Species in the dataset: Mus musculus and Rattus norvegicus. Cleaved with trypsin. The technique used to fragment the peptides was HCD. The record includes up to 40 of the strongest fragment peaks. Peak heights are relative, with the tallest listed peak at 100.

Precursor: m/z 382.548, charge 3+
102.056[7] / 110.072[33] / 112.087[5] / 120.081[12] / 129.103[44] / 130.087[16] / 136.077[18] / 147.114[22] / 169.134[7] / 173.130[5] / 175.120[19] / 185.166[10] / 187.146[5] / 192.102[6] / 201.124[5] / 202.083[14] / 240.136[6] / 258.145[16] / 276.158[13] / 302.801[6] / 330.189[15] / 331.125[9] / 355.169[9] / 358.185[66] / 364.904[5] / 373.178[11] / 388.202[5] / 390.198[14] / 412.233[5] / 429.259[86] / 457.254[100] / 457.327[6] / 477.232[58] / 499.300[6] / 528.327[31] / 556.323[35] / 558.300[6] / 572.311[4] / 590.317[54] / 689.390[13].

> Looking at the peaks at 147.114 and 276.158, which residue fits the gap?
The separation is 129.044, consistent with glutamate (E) at residue mass 129.043.

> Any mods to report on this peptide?
No reportable modification.

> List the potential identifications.
RGSGVVLSNEK
Probability correct: 99%
Lower-ranked matches: n/a

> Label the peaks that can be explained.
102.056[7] Imm-E / 110.072[33] ? / 112.087[5] Imm-R-NH3 / 120.081[12] ? / 129.103[44] y1-H2O / 130.087[16] y1-NH3 / 136.077[18] ? / 147.114[22] y1 / 169.134[7] ? / 173.130[5] LS-CO internal / 175.120[19] ? / 185.166[10] ? / 187.146[5] ? / 192.102[6] ? / 201.124[5] LS internal / 202.083[14] SN internal / 240.136[6] ? / 258.145[16] y2-H2O / 276.158[13] y2 / 302.801[6] ? / 330.189[15] a4 / 331.125[9] SNE internal / 355.169[9] ? / 358.185[66] b4 / 364.904[5] ? / 373.178[11] ? / 388.202[5] ? / 390.198[14] y3 / 412.233[5] ? / 429.259[86] a5 / 457.254[100] b5 / 457.327[6] ? / 477.232[58] y4 / 499.300[6] ? / 528.327[31] a6 / 556.323[35] b6 / 558.300[6] ? / 572.311[4] y5-H2O / 590.317[54] y5 / 689.390[13] y6.

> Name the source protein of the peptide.
Kin of IRRE-like protein 3 (Kirrel3, Q8BR86, Mus musculus), residues 371 to 381; the same sequence is also encoded elsewhere (other genes: 2).

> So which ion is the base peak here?
The ion observed at m/z 457.254 is b5. It represents the first 5 residues (RGSGV), charge 1+.

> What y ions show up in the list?
y1, y2, y3, y4, y5 and y6.